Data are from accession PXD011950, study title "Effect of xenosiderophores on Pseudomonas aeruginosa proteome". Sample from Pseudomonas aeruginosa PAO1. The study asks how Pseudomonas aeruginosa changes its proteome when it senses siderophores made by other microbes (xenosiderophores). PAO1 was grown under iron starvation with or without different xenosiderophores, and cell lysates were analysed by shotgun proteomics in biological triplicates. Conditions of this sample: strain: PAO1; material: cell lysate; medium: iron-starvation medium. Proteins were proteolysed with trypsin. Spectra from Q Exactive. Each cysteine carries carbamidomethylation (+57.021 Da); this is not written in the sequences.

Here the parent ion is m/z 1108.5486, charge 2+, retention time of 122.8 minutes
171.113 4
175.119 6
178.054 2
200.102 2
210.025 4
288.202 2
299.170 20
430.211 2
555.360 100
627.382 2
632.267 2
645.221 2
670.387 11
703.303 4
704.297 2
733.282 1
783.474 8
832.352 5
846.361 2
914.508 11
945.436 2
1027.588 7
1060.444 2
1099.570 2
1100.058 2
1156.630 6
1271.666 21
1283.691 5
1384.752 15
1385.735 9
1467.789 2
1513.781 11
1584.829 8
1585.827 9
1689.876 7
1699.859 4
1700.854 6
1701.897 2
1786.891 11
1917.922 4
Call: VAQMSDAEIDELMLDPGIIR - very strong, 99%
Modifications: none; Formula: C94H158N24O33S2; Monoisotopic mass: 2215.0865 Da; Intensity explained: 87%; Bond coverage: 16 of 19; Species: Pseudomonas aeruginosa
Assignments: b2 at 171.113 | y1 at 175.119 | internal-AQ at 200.102 | y2 at 288.202 | b3 at 299.170 | b4 at 430.211 | y5 at 555.360 | b6 at 632.267 | y6 at 670.387 | b7 at 703.303 | y7 at 783.474 | b8 at 832.352 | y8 at 914.508 | b9 at 945.436 | y9 at 1027.588 | b10 at 1060.444 | y10 at 1156.630 | y11 at 1271.666 | y12 at 1384.752 | y13 at 1513.781 | y14 at 1584.829 | y14 13C at 1585.827 | y15 at 1699.859 | y15 13C at 1700.854 | y16 at 1786.891 | y17 at 1917.922